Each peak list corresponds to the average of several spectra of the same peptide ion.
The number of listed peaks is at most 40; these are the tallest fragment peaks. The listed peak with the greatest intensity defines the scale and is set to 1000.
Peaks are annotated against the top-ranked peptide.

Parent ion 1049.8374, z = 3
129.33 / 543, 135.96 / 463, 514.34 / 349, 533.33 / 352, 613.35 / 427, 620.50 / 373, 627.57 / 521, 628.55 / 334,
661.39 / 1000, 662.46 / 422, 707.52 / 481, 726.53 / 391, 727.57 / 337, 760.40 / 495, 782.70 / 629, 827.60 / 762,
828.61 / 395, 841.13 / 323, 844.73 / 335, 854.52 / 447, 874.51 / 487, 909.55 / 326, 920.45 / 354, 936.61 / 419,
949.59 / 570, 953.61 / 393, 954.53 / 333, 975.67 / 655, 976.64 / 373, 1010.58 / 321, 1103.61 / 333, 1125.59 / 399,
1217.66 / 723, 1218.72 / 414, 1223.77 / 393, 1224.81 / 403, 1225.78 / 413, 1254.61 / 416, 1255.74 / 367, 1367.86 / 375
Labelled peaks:
- b4+, 514.34
- b5+, 613.35
- y6+, 661.39
- y6+ M+1, 662.46
- b6+, 726.53
- y7+, 760.40
- b7+, 854.52
- y8+, 874.51
- b16++, 909.55
- b8-NH3+, 936.61
- b8+, 953.61
- y9+, 975.67
- y9+ M+1, 976.64
- b9+, 1010.58
- y10+, 1103.61
- b10+, 1125.59
- y11+, 1217.66
- y11+ M+1, 1218.72
- b11+, 1254.61
- b11+ M+1, 1255.74
- b12+, 1367.86
Matches: {"VNYHVLQVGDEIYDATLNQTNVGDNNNK": "confident, 99%"}
Modifications: none | Calculated monoisotopic mass: 3146.4905 Da | Cleavages seen: 16 of 27 | Organism: Zea mays | Order taken from the database: V1-H4, Y13-T16, G23-K28

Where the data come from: Source species: Zea mays. The peptide ions were fragmented by HCD. Fragment masses are of low resolution, good to about 0.5 m/z.